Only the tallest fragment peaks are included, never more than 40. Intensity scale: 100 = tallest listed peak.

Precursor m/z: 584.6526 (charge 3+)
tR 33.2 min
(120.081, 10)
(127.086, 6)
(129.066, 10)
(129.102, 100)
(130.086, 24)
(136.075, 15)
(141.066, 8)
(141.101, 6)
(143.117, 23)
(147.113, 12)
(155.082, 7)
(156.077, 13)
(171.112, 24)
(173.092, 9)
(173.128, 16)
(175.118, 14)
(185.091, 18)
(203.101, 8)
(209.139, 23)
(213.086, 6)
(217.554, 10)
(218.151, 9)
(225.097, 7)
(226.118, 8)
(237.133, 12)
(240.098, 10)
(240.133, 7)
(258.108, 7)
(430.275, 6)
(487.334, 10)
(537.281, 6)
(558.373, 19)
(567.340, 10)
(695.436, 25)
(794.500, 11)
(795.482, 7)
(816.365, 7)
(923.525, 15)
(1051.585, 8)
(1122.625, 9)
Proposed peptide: VATTEQAQEVHAAIRK - 0.99
Modified residues: none; Molecular formula: C74H126N24O25; Precursor error: +1.9 ppm; Backbone bonds with an ion: 9 of 15; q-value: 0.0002; Precursor neutral mass: 1750.936 Da
Ions assigned: y1-H2O at 129.102 | y1-NH3 at 130.086 | a2 at 143.117 | y1 at 147.113 | b2 at 171.112 | y4 at 487.334 | y5 at 558.373 | y6 at 695.436 | y7 at 794.500 | y8 at 923.525 | y9 at 1051.585 | y10 at 1122.625

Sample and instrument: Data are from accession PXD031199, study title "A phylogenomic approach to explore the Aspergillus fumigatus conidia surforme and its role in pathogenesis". The sample: material: conidial surface peptides (trypsin shaving); medium: potato dextrose agar. Proteolysis was carried out with trypsin. Source instrument: Q Exactive HF.